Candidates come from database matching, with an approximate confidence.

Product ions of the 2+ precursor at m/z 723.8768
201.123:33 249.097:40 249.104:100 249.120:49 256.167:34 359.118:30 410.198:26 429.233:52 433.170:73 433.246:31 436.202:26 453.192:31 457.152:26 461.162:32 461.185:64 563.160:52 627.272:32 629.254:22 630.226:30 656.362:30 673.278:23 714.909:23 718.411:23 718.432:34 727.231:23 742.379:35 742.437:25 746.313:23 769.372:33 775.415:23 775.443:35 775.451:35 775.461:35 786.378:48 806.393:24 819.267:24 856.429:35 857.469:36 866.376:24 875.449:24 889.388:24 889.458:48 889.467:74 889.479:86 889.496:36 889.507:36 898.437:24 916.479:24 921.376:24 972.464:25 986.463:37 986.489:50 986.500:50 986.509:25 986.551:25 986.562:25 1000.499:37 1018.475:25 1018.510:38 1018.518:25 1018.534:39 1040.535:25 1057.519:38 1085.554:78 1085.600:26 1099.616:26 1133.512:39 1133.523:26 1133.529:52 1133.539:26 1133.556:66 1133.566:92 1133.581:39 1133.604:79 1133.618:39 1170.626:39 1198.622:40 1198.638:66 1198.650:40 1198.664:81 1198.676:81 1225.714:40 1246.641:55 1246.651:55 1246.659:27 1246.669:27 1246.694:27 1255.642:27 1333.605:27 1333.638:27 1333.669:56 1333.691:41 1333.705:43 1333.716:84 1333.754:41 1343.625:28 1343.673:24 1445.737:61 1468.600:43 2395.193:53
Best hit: ISLDENGTRVITE (confidence 99%)
Mods: none
Calculated monoisotopic mass: 1445.7362 Da
Explained intensity: 18%
Bond coverage: 10 of 12
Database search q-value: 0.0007
From protein: E3 ubiquitin-protein ligase RNF213 (RNF213, Q63HN8)
Protein's organism: Homo sapiens
Measured neutral mass: 1445.739 Da
Residues whose order the peaks leave open: T8-R9, T12-E13
Ion assignments: y2 249.104 | y8 889.479 | b10 1085.554 | b11 1198.638 | y12 1333.669 | y11 1246.641 | b4 429.233 | b9 986.489 | y9-H2O 1000.499 | y7 775.443 | b2 201.123 | y10 1133.539 | y9 1018.518 | y6 718.411

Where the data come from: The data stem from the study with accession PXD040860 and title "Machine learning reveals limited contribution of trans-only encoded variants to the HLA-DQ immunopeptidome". The specimen is from Homo sapiens. Conditions of this sample: run type: fraction series; strain: IHW09031; material: HLA-homozygous B lymphoblastoid cells; medium: RPMI with 15% fetal bovine serum and sodium pyruvate; extract: HLA-DQ-bound peptides (SPVL3 antibody affinity eluate); fraction: RP-HPLC fraction 19. No enzymatic digestion preceded the measurement of these peptides. Measurements were performed with TripleTOF 5600 as the instrument.